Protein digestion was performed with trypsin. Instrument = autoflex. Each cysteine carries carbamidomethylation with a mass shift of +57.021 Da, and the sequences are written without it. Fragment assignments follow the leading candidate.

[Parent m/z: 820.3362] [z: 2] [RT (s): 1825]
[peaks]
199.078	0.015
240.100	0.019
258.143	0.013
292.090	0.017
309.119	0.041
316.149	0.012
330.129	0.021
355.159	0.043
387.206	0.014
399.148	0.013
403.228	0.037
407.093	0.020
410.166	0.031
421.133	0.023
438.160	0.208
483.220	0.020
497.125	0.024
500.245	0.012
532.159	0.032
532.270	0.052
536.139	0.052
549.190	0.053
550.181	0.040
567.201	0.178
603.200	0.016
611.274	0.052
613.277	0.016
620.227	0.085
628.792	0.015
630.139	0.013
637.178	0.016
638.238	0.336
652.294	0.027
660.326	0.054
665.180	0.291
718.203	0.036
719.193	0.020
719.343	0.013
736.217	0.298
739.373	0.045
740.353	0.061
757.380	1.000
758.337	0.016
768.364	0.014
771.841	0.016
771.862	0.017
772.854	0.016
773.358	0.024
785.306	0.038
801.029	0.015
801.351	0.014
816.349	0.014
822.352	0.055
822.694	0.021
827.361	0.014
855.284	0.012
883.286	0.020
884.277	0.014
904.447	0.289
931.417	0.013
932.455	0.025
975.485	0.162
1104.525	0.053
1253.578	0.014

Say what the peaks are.
- y3+ +QQK, 403.23
- y4+ +E, 532.27
- y5+ +Q, 660.33
- y6+ +P, 757.38
- y7+ +F, 904.45
- y8+ +A, 975.49
- y9+ +E, 1104.53
- b2+ +(-17.03)-QQ, 240.10
- b3+ +S(+79.97), 407.09
- b4+ +E, 536.14
- b5+ +E, 665.18
- b6+ +A, 736.22
- b7+ +F, 883.29
- y2-NH3+, 258.14
- y6-H2O+, 739.37
- y6-NH3+, 740.35
- b3-H3PO4+, 309.12
- b4-H3PO4+, 438.16
- b5-H3PO4+, 567.20
- b6-H3PO4+, 638.24
- b6-H2O+, 718.20
- b6-NH3+, 719.19
- b7-H3PO4+, 785.31
- a7+, 855.28
- internal EEA, 330.13
- internal PQE, 355.16
- internal PQEQ, 483.22
- internal S(+79.97)EEA, 497.13
- internal PQEQQ, 611.27

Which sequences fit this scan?
1) (-17.03)-QQS(+79.97)EEAFPQEQQK [0.99]

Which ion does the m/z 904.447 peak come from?
That's y7+ at m/z 904.447, in other words the last 7 residues (FPQEQQK), charge 1+.

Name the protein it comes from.
D-glucuronyl C5-epimerase (GLCE, O94923), residues 71 to 83.